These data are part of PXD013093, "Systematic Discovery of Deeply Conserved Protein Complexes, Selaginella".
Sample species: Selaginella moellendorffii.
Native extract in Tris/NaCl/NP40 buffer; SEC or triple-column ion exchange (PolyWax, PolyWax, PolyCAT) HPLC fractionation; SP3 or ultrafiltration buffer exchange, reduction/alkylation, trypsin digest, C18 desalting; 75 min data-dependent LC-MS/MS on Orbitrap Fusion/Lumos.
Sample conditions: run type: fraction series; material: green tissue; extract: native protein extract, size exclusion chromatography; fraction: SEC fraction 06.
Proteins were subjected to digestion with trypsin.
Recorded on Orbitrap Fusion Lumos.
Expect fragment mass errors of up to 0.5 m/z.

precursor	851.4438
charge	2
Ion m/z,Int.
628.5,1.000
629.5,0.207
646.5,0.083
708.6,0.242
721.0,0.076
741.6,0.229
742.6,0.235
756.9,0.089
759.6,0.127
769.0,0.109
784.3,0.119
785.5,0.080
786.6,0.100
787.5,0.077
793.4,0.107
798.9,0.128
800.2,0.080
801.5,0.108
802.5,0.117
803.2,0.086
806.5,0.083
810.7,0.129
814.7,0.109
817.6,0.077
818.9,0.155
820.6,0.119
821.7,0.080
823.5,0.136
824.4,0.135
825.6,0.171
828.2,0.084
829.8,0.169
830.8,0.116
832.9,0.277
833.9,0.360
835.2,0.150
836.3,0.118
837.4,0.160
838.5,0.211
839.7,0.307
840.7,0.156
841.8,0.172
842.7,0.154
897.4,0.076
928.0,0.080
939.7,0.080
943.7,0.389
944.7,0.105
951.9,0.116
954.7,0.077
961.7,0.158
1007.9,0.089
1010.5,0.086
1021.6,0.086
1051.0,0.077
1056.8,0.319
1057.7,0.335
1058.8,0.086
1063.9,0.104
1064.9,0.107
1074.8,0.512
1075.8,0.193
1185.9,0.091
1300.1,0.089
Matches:
1. AFIANELSDLPEVQR - 99%
PTMs: none | Molecular formula: C75H120N20O25 | Calculated mass: 1700.8733 Da | Intensity explained: 42% | Bonds covered: 5 of 14 | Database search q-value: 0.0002 | Protein match: RNA helicase (SELMODRAFT_441099, D8RGG6) | Location: 896-910 | Taxon: Selaginella moellendorffii | Precursor neutral mass: 1700.873 Da | Order not fixed by the main ion series: A1-N5, S8-D9, P11-R15
Peak assignments: 628.5 -> y5; 646.5 -> b6; 741.6 -> y6; 742.6 -> b7-NH3 or y13^2; 759.6 -> b7; 839.7 -> y7-NH3; 840.7 -> y7-NH3 iso1; 943.7 -> y8; 944.7 -> y8 iso1; 961.7 -> b9; 1056.8 -> y9; 1057.7 -> b10-NH3; 1058.8 -> b10-NH3 iso1; 1074.8 -> b10; 1075.8 -> b10 iso1; 1185.9 -> y10